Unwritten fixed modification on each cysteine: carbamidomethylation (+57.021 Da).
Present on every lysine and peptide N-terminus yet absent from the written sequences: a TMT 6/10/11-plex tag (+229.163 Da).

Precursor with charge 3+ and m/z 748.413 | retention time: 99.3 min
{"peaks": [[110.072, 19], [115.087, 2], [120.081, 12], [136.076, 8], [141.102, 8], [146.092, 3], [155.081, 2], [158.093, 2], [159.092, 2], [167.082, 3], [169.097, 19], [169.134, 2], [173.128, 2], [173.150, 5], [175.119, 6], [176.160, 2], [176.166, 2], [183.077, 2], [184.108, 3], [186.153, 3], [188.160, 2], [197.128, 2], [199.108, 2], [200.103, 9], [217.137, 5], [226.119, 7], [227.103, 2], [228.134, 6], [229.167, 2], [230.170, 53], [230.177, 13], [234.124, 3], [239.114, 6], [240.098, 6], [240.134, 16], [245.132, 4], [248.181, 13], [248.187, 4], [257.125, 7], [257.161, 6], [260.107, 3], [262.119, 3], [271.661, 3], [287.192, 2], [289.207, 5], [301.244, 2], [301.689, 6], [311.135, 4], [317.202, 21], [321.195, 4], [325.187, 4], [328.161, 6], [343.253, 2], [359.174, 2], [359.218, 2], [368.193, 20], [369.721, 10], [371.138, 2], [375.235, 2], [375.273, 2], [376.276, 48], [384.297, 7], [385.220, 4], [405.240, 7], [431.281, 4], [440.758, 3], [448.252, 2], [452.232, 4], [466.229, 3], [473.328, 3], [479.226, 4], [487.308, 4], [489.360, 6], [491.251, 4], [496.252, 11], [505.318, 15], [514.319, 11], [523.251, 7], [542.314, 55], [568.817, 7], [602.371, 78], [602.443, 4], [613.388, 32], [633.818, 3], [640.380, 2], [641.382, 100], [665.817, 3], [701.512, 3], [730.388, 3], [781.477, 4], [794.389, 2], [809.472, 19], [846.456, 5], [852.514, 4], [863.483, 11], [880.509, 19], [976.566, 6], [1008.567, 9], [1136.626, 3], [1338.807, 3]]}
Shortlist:
  SPQVPAAQQMLNFPEK | very high
Intensity explained: 73% | Bonds covered: 12 of 15 | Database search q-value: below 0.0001 | Source protein: SWI/SNF complex subunit SMARCC1 (SMARCC1, Q92922) | Residues the ladder does not order: P2-Q3, P5-A6, N12-F13
Peak assignments: 120.081: imm F, 141.102: int PA-CO, 169.097: int PA, 169.134: int VP-CO, 197.128: int VP, 199.108: int PE-CO, 200.103: int AQ, 217.137: int ML-CO, 226.119: int PQ, 227.103: int PE, 228.134: int QV, 230.170: whole tag, 234.124: int NF-CO, 240.134: int PAA, 245.132: int ML, 257.125: int QQ, 260.107: int QM, 262.119: int NF, 289.207: a1, 301.689: y3 2+, 317.202: b1, 325.187: int PQV, 328.161: int AQQ, 359.174: int MLN, 368.193: int PAAQ, 376.276: y1, 487.308: y2-H2O, 496.252: int PAAQQ, 505.318: y2, 514.319: a3, 542.314: b3, 602.371: y3, 613.388: a4, 641.382: b4, 781.477: a6, 809.472: b6, 846.456: y5-NH3, 852.514: a7, 863.483: y5, 880.509: b7, 976.566: y6, 1008.567: b8, 1136.626: b9

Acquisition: Sample origin: Homo sapiens. Digestion enzyme: trypsin. Spectra from Q Exactive HF, fragmentation method HCD.